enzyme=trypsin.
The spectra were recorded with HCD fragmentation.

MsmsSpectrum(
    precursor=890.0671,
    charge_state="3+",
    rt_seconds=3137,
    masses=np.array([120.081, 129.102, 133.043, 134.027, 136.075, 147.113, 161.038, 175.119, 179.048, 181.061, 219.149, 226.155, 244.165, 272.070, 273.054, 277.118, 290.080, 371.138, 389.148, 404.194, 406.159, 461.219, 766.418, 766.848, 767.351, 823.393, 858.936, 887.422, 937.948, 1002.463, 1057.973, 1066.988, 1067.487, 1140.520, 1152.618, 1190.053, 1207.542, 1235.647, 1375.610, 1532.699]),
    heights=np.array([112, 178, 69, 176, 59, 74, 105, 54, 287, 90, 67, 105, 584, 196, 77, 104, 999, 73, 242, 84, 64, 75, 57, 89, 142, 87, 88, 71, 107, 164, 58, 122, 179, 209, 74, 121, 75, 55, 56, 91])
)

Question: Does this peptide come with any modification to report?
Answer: Yes, this peptide has carbamidomethylation on C1, deamidation on Q2 and carbamidomethylation on C20.

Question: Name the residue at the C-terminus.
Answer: K, lysine.

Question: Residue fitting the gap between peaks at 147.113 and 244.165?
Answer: Between the peaks lies a gap of 97.052, matching proline (P), for which the residue mass is 97.053.

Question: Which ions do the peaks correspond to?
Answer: 120.081 is imm. F; 129.102 is y1-H2O; 133.043 is a1; 136.075 is imm. Y; 147.113 is y1; 226.155 is y2-H2O; 244.165 is y2; 272.070 is b2-H2O; 273.054 is b2-NH3; 277.118 is internal FE; 290.080 is b2; 371.138 is b3-H2O; 389.148 is b3; 404.194 is y3; 406.159 is internal FEE; 461.219 is y4; 766.848 is y13 2+; 767.351 is y13 2+ isotope; 823.393 is y14 2+; 887.422 is y15 2+; 937.948 is y16 2+; 1002.463 is y17 2+; 1057.973 is y18-H2O 2+; 1066.988 is y18 2+; 1067.487 is y18 2+ isotope; 1140.520 is y19 2+; 1190.053 is y20 2+; 1532.699 is y13

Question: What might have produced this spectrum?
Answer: C[Carbamidomethyl]Q[Deamidated]VFEETQIGGERYNFFTGC[Carbamidomethyl]PK
Confidence: confident, 99%
Lower-ranked matches: -

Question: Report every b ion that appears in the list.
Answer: b2 and b3.